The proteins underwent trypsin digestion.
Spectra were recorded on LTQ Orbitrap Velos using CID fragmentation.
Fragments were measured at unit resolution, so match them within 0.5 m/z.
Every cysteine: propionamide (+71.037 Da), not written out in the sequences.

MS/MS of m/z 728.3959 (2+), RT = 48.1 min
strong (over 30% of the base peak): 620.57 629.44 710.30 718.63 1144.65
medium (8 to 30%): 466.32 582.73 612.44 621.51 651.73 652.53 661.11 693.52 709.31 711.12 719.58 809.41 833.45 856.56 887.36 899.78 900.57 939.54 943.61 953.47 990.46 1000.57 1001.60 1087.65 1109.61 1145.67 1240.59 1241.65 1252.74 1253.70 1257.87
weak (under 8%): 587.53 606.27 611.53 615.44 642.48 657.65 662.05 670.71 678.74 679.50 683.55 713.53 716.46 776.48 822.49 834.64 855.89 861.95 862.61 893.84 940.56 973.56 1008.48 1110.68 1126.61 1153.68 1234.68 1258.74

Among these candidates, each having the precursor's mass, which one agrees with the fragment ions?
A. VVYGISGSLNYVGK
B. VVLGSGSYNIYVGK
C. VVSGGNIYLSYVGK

Option B. How many b and y ions does each candidate match? 8 for A, 13 for B and 7 for C.

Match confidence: very high, 99%
Peak annotations: y4+ at 466.32, y12-H2O++ at 620.57, y12++ at 629.44, y6+ at 693.52, y7+ at 856.56, y8+ at 943.61, b10-NH3+ at 973.56, b10+ at 990.46, y9+ at 1000.57, y9+ iso1 at 1001.60, y10+ at 1087.65, y11-H2O+ at 1126.61, y11+ at 1144.65, y11+ iso1 at 1145.67, b11+ at 1153.68, b12-H2O+ at 1234.68, b12+ at 1252.74, b12+ iso1 at 1253.70, y12+ at 1257.87, y12+ iso1 at 1258.74